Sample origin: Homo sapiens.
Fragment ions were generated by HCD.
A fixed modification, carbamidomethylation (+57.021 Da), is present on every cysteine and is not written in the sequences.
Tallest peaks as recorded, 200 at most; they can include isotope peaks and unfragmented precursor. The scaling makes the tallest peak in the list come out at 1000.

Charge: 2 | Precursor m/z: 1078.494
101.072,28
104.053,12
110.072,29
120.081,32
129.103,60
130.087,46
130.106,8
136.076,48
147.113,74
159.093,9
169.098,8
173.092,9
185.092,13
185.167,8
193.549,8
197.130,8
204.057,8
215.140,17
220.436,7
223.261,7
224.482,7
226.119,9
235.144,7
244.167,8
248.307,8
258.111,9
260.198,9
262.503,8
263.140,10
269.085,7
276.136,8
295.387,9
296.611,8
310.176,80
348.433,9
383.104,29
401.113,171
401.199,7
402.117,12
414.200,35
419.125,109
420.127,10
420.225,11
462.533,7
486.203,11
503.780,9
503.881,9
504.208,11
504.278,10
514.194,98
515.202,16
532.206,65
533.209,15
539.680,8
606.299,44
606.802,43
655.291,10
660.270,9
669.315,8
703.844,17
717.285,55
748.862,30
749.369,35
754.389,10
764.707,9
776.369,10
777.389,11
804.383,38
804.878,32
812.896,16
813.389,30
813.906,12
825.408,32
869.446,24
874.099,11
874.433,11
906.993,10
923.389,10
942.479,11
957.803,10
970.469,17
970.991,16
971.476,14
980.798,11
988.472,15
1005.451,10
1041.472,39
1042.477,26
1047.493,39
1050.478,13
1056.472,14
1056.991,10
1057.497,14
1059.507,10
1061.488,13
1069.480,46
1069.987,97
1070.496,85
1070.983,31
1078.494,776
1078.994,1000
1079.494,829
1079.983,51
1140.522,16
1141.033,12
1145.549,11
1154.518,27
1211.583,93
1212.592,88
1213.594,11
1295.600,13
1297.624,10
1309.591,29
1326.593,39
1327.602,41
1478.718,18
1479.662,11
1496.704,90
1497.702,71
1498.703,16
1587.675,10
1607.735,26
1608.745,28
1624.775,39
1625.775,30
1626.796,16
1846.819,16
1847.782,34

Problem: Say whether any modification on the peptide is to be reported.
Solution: Yes, this peptide carries acetylation on the N-terminus.

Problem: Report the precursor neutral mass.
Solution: M = (m/z − 1.00728) × 2 = 2154.973 Da.

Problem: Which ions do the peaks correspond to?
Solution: 101.072 immonium Q; 129.103 y1-H2O+; 130.087 y1-NH3+; 130.106 y1-H2O+ iso1; 136.076 immonium Y; 147.113 y1+; 310.176 y2+; 414.200 internal-QGLD; 420.225 y3-H2O+; 606.299 y10++; 606.802 y10++ iso1; 655.291 y11-NH3++; 669.315 y5+; 748.862 y13++; 749.369 y13++ iso1; 804.383 y14-NH3++; 804.878 y14-NH3++ iso1; 812.896 y14++; 825.408 y6+; 1005.451 b18++; 1041.472 y8+; 1042.477 y8+ iso1; 1069.480 precursor-H2O++; 1069.987 precursor-NH3++; 1070.496 precursor-NH3++ iso1; 1078.494 precursor++; 1078.994 precursor++ iso1; 1079.494 precursor++ iso2; 1211.583 y10+; 1212.592 y10+ iso1; 1213.594 y10+ iso2; 1309.591 y11-NH3+; 1326.593 y11+; 1327.602 y11+ iso1; 1478.718 y13-H2O+; 1479.662 y13-NH3+; 1496.704 y13+; 1497.702 y13+ iso1; 1498.703 y13+ iso2; 1607.735 y14-NH3+; 1608.745 y14-NH3+ iso1; 1624.775 y14+; 1625.775 y14+ iso1; 1846.819 b17+

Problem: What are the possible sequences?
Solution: (ac)-GETTTQGLDGLSERCAQYK
Estimated probability: 90%

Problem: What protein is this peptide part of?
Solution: Fructose-bisphosphate aldolase C (ALDOC, P09972), residues 121 to 139 (other genes whose proteins hold it: 1).

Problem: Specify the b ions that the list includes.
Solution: b17 and b18.

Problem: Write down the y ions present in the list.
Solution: y1, y2, y5, y6, y8, y10, y11, y13 and y14.